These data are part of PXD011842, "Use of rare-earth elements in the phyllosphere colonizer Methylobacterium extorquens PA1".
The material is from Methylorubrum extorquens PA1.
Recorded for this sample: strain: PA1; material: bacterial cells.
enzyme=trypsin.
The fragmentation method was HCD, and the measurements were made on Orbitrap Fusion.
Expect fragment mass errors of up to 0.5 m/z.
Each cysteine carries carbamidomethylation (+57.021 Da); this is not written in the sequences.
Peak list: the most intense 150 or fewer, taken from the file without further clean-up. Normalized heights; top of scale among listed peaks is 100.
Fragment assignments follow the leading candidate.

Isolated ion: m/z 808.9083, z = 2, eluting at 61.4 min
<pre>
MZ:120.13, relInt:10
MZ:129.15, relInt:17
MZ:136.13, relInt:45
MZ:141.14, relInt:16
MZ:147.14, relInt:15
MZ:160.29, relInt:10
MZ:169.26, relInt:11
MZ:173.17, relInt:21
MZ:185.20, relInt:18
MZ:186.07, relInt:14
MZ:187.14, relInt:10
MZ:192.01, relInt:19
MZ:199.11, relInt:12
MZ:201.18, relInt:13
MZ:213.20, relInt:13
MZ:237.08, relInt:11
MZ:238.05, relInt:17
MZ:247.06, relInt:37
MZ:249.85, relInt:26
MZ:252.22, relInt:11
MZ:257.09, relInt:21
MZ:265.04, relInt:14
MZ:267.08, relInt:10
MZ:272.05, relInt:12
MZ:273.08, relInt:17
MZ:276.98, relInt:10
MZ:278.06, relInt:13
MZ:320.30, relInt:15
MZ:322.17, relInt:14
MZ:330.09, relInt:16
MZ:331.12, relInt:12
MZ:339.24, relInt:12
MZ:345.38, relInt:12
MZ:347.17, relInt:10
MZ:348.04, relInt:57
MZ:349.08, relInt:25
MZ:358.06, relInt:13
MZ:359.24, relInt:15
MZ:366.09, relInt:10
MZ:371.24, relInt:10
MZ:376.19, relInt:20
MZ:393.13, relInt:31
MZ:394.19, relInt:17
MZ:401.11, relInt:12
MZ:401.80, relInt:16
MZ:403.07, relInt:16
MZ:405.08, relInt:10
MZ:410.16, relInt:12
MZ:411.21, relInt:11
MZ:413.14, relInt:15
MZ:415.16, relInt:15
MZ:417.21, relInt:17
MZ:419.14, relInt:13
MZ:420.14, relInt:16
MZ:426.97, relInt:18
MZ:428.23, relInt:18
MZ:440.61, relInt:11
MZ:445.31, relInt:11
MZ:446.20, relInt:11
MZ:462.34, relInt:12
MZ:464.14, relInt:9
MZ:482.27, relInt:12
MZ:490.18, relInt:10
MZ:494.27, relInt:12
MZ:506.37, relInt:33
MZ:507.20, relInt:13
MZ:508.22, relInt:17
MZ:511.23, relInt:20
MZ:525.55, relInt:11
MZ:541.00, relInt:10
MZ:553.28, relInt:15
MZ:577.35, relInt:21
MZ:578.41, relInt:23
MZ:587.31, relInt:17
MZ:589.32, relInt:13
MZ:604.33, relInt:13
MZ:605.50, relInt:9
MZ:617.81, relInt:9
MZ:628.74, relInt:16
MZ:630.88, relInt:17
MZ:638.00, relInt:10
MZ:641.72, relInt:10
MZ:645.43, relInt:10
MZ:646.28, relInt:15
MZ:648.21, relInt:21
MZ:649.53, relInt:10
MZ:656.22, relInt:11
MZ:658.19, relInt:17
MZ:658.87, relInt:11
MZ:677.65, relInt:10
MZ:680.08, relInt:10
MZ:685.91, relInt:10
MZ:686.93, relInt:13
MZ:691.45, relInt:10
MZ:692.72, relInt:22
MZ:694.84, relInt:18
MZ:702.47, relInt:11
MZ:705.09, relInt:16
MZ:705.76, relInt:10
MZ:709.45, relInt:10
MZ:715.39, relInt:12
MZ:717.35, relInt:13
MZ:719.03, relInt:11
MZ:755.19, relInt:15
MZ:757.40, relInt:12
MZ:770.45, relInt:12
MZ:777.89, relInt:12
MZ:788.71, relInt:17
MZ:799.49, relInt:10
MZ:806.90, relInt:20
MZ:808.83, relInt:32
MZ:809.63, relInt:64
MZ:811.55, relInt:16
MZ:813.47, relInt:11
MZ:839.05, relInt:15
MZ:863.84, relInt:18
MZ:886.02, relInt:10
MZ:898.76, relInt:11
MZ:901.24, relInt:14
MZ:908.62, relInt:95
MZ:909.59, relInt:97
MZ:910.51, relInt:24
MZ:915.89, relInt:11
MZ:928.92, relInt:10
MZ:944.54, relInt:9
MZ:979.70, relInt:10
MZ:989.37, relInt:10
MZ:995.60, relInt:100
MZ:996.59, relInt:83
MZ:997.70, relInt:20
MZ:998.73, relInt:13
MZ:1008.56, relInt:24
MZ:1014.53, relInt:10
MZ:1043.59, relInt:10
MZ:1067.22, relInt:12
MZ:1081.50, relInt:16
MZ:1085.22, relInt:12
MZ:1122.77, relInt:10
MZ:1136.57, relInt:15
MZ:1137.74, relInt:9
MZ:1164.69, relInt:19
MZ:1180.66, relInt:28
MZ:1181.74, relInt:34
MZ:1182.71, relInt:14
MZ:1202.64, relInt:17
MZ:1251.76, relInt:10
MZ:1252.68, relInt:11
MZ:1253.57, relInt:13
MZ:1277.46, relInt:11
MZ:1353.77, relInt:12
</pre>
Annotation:
Imm-F	120.13
a(2)	237.08
b(2)-H2O	247.06
y(2)	322.17
y(3)	393.13
b(4)-H2O	419.14
b(5)	494.27
y(4)	506.37
y(4) 13C	507.20
y(5)	577.35
b(6)-H2O	604.33
b(7)	709.45
y(7)	811.55
y(8)	908.62
y(9)	995.60
y(11)	1180.66
y(12)	1251.76
Leading candidate: YTTAGQSPYAAIAFR
Est. probability: 0.99
Calculated monoisotopic mass: 1615.7995 Da
Precursor mass error: +1.6 ppm
Share of listed intensity explained: 18%
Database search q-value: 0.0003